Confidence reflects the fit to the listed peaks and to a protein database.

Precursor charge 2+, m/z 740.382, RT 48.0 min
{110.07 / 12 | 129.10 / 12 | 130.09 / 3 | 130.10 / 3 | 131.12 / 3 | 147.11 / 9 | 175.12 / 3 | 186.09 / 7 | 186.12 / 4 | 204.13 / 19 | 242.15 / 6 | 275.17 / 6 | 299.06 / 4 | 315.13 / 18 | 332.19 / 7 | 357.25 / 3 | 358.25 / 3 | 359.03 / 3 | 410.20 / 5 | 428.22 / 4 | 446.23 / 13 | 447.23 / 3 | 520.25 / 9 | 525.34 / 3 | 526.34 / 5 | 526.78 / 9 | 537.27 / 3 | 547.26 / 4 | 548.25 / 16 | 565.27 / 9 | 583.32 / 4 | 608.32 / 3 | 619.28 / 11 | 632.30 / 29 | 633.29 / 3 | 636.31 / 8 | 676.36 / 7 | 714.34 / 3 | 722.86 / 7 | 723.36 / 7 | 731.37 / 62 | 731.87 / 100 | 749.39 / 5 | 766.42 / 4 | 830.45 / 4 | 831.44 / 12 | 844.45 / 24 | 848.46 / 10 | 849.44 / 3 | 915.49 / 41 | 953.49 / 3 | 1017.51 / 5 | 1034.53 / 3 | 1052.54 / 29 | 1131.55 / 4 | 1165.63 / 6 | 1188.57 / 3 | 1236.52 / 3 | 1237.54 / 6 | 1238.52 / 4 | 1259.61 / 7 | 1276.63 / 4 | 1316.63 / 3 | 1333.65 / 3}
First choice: QGEIHALVGENGAGK - confident, 99%
Theoretical neutral mass: 1478.7478 Da | Share of listed intensity explained: 85% | Bond coverage: 12 of 14 | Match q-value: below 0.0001 | Neutral mass: 1478.749 Da
Assignments: {"147.11": "y1+", "204.13": "y2+", "275.17": "y3+", "332.19": "y4+", "446.23": "y5+", "632.30": "y7+", "731.37": "y8+", "844.45": "y9+", "915.49": "y10+", "1052.54": "y11+", "526.78": "y11++", "1165.63": "y12+", "583.32": "y12++", "186.09": "b2+", "315.13": "b3+", "428.22": "b4+", "565.27": "b5+", "636.31": "b6+", "749.39": "b7+", "848.46": "b8+", "1034.53": "b10+", "1276.63": "b13+", "1333.65": "b14+", "129.10": "y1-H2O+", "130.09": "y1-NH3+", "186.12": "y2-H2O+", "714.34": "y8-NH3+", "410.20": "b4-H2O+", "547.26": "b5-H2O+", "548.25": "b5-NH3+", "619.28": "b6-NH3+", "830.45": "b8-H2O+", "831.44": "b8-NH3+", "1017.51": "b10-NH3+", "1131.55": "b11-NH3+", "1188.57": "b12-NH3+", "1259.61": "b13-NH3+", "1316.63": "b14-NH3+", "608.32": "a6+", "731.87": "p-NH3++", "110.07": "Imm-H"}

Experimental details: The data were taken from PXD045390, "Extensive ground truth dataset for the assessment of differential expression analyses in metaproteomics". Digestion: trypsin. Instrument: Orbitrap Exploris 480, HCD.